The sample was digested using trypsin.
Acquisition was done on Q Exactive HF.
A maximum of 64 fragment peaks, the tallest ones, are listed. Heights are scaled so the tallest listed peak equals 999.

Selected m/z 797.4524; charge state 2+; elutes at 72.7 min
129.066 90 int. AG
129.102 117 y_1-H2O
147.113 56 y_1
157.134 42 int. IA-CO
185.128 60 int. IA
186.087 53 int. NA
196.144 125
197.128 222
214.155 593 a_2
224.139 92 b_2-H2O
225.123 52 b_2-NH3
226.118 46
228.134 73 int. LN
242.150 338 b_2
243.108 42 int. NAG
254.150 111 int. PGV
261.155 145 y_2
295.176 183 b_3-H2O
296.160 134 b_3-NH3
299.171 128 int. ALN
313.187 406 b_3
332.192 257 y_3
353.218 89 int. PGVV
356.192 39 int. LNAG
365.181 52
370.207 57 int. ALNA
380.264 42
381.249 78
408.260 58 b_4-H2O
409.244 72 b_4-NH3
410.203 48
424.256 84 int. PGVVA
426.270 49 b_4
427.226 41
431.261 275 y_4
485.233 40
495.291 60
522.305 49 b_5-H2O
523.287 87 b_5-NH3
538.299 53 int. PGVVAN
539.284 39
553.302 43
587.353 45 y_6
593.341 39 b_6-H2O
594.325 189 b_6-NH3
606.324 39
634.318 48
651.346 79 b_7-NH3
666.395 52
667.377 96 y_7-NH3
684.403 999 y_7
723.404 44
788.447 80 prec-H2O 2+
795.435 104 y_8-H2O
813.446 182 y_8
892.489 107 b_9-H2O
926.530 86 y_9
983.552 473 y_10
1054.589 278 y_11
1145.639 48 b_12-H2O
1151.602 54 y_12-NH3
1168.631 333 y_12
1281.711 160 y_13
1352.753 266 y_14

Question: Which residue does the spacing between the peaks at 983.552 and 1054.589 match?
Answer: The interval measures 71.037 and matches alanine (A), residue mass 71.037.

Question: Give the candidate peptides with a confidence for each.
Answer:
1. QIALNAGLEPGVVANK (0.99)

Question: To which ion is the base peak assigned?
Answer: The peak at m/z 684.403 is y_7: the last 7 residues (PGVVANK), charge 1+.

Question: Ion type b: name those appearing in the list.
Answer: b2, b3 and b4.

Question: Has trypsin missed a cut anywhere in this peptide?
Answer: Zero missed sites.